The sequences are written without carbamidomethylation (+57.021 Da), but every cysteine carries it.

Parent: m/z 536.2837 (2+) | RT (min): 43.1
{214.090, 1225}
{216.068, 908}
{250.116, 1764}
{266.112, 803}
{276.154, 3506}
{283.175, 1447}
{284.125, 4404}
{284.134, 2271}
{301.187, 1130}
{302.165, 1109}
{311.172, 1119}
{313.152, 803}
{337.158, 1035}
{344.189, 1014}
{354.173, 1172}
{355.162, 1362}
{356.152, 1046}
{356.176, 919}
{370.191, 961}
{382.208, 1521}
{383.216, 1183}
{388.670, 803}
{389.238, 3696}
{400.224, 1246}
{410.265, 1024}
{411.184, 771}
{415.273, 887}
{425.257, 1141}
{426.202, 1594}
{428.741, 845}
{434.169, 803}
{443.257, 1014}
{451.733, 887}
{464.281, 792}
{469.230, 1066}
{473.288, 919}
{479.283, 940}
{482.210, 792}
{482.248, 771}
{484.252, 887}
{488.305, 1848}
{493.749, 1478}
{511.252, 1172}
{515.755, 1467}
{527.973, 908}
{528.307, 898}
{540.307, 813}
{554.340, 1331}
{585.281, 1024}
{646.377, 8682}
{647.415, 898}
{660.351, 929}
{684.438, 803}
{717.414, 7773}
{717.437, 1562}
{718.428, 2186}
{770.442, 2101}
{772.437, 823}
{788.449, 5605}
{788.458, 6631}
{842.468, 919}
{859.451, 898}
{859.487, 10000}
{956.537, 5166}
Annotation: y2 = 276.154, y3 = 389.238, y4 = 488.305, y6 = 646.377, y7 = 717.414, y8 = 788.449, y9 = 859.487, y10 = 956.537, b3 = 284.125, b4 = 355.162, b5 = 426.202, y8-H2O = 770.442, y9-NH3 = 842.468, b3-H2O = 266.112, internal-PAAA = 311.172
Interpretation: DPAAAGTVIEK - near certain, 99%
Mods: none; Formula: C46H78N12O17; Calculated mass: 1070.5608 Da; Precursor mass error: -7.4 ppm; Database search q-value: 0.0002; Neutral mass: 1070.553 Da

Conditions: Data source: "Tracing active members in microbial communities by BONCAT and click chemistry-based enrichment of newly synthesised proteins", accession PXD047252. Species in the dataset: Saccharomyces cerevisiae and Escherichia coli str. K-12 substr. W3110. Experimental condition: extract: newly synthesised protein eluate (amino acid-blocked streptavidin beads). Digestion protease: trypsin. Analysis was carried out on Bruker Daltonics timsTOF series.